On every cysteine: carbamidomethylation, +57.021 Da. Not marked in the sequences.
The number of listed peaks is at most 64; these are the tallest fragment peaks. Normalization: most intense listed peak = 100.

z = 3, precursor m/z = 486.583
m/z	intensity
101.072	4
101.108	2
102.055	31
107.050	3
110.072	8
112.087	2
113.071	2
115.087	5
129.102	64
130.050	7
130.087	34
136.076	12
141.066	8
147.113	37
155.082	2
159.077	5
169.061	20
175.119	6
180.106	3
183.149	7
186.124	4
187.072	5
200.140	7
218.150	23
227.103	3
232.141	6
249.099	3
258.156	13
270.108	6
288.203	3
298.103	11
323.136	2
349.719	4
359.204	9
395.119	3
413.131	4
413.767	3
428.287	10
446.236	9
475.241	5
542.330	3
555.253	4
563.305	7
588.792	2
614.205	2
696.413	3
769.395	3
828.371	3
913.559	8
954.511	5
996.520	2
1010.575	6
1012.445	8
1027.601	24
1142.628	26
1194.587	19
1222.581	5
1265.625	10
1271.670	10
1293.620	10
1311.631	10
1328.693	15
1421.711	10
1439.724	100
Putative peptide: EGEDNSKRNPIAK
Probability: 99%
Modified residues: none
Molecular formula: C59H100N20O23
Monoisotopic mass: 1456.7270 Da
Bonds covered: 11 of 12
Protein: Desmoglein-1 (DSG1, Q02413)
Location: 60-72
Order not shown by the fragments: P10-I11
Ion assignments: 129.10 (y1-H2O) | 147.11 (y1) | 130.09 (y1-NH3) | 102.06 (a1) | 1142.63 (y10) | 1027.60 (y9) | 218.15 (y2) | 169.06 (b2-H2O) | 1328.69 (y12) | 298.10 (b3-H2O) | 1311.63 (b12) | 428.29 (y4) | 1271.67 (y11) | 1293.62 (b12-H2O) | 1012.45 (b9-H2O) | 913.56 (y8) | 563.31 (y10-NH3²⁺) | 200.14 (y2-H2O) | 1010.58 (y9-NH3) | 1222.58 (b11-H2O) | 187.07 (b2) | 159.08 (a2) | 349.72 (y6²⁺) | 413.13 (b4-H2O) | 555.25 (b10-H2O²⁺) | 413.77 (y7²⁺) | 542.33 (y5) | 112.09 (imm. R-NH3) | 614.21 (b6-H2O) | 101.11 (imm. K)

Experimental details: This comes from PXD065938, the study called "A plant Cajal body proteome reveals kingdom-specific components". This sample is of Nicotiana benthamiana origin. Sample conditions: material: leaf; extract: streptavidin-enriched biotinylated proteins; treatment: biotin labelling; method: Q Exactive HF, top7; pooled peak list. Enzymatic digestion was performed using trypsin. Note that fragments of known charge are reported as if singly charged.